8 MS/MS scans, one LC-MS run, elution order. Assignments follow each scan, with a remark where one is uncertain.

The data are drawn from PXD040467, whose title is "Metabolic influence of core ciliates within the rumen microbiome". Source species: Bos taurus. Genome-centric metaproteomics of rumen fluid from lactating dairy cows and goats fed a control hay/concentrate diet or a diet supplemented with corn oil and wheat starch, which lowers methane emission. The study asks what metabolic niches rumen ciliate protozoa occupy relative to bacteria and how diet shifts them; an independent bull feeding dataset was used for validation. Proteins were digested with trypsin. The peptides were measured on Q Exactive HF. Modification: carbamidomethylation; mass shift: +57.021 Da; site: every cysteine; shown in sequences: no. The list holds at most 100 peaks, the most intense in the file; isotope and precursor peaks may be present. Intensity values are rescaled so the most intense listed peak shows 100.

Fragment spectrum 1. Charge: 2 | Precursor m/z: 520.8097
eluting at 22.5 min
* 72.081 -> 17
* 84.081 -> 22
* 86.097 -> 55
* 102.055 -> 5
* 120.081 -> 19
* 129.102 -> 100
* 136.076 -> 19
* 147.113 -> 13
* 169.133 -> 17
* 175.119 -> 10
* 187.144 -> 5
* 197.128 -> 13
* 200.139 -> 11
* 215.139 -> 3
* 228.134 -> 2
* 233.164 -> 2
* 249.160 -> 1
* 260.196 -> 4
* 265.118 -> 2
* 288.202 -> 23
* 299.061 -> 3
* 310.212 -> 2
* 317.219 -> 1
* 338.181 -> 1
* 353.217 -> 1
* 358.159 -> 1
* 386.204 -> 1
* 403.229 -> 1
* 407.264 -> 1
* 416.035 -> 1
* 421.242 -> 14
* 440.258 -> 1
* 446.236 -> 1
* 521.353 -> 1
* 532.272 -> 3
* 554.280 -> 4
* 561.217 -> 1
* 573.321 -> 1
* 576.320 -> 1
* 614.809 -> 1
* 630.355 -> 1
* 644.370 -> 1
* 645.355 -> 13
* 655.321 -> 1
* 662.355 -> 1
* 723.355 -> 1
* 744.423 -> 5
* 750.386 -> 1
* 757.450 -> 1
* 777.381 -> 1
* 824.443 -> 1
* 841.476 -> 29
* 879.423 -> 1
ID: AKPVLEDLR, probability 0.98
Annotation:
72.081 → imm. V
84.081 → imm. K-NH3
86.097 → imm. L/I
102.055 → imm. E
169.133 → int. PV-CO
175.119 → y1
197.128 → int. PV
200.139 → b2
288.202 → y2
310.212 → int. PVL
358.159 → int. LED
386.204 → y3-NH3
403.229 → y3
421.242 → y7 2+
532.272 → y4
554.280 → int. PVLED
645.355 → y5
744.423 → y6
824.443 → y7-NH3
841.476 → y7

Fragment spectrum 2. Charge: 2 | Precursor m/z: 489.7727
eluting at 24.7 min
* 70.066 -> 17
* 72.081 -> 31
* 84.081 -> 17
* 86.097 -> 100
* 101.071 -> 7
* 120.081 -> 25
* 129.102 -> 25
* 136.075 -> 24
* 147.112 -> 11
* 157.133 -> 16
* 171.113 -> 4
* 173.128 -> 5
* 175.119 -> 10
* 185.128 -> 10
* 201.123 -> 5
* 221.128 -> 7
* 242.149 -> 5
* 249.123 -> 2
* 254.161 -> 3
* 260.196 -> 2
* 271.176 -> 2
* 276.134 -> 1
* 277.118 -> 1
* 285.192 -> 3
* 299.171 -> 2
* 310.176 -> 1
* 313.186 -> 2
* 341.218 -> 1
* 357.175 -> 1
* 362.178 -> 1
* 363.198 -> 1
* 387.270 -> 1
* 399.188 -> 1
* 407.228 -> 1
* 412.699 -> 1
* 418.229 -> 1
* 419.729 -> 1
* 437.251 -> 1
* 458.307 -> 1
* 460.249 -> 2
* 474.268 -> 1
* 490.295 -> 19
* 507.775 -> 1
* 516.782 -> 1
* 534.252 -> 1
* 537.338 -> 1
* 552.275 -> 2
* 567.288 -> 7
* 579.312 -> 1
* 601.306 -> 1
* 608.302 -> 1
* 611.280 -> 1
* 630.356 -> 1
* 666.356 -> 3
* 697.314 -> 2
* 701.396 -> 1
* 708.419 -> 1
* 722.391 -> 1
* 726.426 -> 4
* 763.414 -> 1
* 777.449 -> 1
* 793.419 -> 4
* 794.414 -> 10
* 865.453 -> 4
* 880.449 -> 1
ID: none found

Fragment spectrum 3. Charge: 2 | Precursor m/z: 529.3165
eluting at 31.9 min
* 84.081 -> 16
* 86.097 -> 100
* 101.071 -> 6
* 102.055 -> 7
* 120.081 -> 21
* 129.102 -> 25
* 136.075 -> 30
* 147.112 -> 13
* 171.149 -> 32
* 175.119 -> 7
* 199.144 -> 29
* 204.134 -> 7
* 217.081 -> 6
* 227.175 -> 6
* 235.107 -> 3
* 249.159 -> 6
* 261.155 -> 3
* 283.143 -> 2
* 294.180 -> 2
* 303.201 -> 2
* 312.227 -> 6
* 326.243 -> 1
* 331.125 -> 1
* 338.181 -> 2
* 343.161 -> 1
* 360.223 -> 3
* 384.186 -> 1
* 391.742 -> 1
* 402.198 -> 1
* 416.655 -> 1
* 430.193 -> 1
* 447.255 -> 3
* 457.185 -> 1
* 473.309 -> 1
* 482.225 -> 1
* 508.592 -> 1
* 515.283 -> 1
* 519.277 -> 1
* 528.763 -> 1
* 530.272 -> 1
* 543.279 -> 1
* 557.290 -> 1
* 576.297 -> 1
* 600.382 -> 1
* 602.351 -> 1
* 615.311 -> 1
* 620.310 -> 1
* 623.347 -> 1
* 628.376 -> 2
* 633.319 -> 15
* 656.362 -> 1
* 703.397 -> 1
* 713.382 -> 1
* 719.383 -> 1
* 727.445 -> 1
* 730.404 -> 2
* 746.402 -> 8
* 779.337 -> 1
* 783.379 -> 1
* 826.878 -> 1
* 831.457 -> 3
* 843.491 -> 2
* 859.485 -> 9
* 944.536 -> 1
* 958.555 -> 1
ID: VVLIGESGVGK, probability 0.98
Annotation:
84.081 → imm. K-NH3
86.097 → imm. L/I
102.055 → imm. E
129.102 → y1-H2O
147.112 → y1
171.149 → a2
199.144 → b2
204.134 → y2
217.081 → int. ES
227.175 → int. LI
303.201 → y3
312.227 → b3
326.243 → int. VLI
331.125 → int. GESG
360.223 → y4
447.255 → y5
576.297 → y6
615.311 → y7-H2O
633.319 → y7
746.402 → y8
859.485 → y9
958.555 → y10

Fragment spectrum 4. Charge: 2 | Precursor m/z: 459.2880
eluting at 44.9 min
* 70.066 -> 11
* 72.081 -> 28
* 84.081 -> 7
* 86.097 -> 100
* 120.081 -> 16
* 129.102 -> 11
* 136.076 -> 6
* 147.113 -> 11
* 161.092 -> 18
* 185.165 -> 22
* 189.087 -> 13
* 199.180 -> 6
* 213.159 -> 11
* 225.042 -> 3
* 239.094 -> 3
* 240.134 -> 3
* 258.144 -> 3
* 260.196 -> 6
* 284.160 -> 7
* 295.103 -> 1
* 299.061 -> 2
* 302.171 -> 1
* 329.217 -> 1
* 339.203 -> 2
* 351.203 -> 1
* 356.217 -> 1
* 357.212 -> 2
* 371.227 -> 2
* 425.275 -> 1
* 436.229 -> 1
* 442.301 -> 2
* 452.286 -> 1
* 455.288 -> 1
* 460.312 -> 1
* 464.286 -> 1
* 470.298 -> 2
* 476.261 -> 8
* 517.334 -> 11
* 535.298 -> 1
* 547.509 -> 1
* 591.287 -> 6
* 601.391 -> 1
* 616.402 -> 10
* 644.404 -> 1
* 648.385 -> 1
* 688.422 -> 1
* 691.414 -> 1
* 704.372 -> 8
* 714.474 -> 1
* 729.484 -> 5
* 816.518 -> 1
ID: TSLVGSLLK, probability 0.90
Annotation:
72.081 → imm. V
84.081 → imm. K-NH3
86.097 → imm. L/I
129.102 → y1-H2O
147.113 → y1
161.092 → a2
185.165 → int. LV-CO
189.087 → b2
213.159 → int. LV
240.134 → int. GSL-H2O
258.144 → int. GSL
260.196 → y2
284.160 → b3-H2O
302.171 → b3
357.212 → int. SLVG
371.227 → int. GSLL
442.301 → y4-H2O
517.334 → y5
616.402 → y6
729.484 → y7
816.518 → y8

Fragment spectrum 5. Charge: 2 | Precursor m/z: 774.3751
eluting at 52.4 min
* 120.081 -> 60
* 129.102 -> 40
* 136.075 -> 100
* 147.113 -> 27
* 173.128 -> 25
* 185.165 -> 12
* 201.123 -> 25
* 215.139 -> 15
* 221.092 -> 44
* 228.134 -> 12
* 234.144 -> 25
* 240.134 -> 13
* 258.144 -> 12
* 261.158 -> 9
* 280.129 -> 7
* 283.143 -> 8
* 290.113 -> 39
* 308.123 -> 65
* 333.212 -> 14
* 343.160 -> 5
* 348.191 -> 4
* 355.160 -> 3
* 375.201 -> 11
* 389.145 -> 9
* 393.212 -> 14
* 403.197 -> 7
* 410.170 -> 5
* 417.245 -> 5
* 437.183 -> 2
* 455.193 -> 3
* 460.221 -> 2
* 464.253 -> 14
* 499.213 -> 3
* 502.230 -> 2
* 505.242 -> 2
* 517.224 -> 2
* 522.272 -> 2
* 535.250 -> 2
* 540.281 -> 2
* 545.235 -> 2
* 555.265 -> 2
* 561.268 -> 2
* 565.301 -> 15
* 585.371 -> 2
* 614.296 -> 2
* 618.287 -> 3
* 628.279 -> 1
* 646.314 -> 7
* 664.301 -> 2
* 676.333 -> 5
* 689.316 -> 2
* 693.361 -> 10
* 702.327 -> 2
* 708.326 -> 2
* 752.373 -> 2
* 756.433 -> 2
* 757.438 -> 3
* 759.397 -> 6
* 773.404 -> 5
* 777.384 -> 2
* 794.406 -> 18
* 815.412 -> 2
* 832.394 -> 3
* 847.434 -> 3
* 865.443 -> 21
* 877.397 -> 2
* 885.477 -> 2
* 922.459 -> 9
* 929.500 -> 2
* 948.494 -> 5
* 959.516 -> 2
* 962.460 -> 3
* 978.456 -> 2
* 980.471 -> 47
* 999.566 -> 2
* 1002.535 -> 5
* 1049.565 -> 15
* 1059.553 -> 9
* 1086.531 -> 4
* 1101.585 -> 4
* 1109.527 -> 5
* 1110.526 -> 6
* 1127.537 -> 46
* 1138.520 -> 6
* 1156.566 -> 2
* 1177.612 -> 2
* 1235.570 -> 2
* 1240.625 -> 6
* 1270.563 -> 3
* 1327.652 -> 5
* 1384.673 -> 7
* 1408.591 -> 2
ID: not identified

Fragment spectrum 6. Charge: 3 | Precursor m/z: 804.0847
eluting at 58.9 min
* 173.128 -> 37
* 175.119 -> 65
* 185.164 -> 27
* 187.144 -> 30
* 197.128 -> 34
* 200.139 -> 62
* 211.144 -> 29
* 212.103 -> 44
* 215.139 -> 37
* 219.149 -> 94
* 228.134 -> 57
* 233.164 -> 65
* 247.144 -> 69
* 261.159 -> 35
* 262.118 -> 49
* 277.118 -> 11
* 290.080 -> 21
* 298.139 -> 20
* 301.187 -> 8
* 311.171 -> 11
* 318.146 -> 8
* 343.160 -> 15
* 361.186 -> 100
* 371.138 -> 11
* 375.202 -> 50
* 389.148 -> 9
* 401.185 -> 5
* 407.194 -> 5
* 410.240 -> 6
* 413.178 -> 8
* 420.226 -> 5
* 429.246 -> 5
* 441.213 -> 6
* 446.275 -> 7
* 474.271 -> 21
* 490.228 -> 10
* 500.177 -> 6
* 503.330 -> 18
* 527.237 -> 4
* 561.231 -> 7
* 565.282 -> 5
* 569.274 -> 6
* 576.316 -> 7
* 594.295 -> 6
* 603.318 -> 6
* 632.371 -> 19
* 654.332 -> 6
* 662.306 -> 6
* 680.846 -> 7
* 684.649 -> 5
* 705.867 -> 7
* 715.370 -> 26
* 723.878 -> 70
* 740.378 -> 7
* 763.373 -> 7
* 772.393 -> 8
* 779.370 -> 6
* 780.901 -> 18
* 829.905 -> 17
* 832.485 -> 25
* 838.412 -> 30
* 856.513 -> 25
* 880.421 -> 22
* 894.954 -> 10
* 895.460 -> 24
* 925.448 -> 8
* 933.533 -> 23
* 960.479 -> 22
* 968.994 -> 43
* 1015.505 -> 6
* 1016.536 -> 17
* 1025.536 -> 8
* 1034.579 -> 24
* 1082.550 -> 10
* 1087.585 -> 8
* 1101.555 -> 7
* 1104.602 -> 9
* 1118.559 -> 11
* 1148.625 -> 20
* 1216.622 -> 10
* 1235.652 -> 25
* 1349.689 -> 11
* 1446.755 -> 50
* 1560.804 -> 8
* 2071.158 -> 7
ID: unidentified

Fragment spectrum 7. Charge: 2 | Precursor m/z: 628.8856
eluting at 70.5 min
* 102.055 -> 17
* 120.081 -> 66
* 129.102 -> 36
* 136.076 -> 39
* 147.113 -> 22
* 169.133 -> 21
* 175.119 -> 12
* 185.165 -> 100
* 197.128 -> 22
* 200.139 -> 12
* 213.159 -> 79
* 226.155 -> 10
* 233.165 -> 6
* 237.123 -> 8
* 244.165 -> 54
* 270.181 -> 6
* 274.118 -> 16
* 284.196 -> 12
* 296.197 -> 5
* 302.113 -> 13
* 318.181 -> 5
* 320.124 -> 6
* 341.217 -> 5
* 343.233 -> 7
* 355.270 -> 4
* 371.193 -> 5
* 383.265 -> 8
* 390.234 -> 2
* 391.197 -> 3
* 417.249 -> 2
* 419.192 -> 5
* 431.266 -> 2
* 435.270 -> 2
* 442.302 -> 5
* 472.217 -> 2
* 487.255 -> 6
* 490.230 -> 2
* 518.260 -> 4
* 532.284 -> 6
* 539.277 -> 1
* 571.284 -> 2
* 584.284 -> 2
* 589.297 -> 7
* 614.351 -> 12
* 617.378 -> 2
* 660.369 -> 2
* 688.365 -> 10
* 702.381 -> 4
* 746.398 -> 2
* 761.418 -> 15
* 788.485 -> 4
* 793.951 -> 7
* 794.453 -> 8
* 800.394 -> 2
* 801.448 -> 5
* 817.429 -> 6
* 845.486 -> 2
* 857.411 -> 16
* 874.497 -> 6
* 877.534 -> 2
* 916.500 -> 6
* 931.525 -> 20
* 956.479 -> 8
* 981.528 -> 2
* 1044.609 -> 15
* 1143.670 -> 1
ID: not identified

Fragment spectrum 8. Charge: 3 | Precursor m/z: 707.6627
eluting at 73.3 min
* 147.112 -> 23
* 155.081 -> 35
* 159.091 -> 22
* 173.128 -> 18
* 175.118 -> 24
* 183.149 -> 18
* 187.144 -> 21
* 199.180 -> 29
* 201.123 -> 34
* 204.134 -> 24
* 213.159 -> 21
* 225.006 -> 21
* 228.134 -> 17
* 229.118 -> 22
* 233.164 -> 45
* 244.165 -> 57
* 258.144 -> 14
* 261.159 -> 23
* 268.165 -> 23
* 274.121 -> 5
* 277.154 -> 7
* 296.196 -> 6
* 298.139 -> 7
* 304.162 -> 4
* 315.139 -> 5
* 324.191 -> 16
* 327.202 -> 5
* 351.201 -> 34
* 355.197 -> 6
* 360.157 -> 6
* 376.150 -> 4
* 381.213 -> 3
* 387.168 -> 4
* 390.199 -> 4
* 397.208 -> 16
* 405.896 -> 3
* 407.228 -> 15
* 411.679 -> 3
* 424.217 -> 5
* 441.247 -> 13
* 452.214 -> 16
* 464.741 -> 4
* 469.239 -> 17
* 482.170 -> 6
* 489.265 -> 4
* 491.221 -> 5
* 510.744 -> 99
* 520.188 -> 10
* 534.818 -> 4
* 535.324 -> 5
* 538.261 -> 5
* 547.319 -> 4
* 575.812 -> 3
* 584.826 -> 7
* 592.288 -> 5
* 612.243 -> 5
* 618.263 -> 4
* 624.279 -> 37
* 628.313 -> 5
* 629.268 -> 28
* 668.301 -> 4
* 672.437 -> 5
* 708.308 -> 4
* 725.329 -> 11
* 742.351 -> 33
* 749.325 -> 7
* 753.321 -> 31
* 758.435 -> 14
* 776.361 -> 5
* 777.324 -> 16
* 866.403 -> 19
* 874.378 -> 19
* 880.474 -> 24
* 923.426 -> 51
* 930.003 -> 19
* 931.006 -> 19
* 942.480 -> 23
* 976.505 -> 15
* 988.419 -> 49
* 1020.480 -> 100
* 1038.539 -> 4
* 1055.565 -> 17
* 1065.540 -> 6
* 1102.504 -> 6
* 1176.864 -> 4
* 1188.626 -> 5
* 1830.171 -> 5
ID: NPSGLCLMDLPGLEGCYPK, probability 0.99
Annotation:
147.112 → y1
155.081 → int. PG
201.123 → int. DL-CO
229.118 → int. DL
244.165 → y2
258.144 → int. SGL
268.165 → int. LPG
274.121 → int. LC
355.197 → int. PSGL
360.157 → int. LMD
390.199 → y3-NH3
397.208 → int. PGLE
407.228 → y3
441.247 → a5
452.214 → b5-NH3
469.239 → b5
510.744 → y9 2+
520.188 → int. CLMD
612.243 → b6-NH3
624.279 → y5
628.313 → int. PSGLCL
629.268 → b6
725.329 → b7-NH3
742.351 → b7
753.321 → y6
866.403 → y7
923.426 → y8
988.419 → b9
1020.480 → y9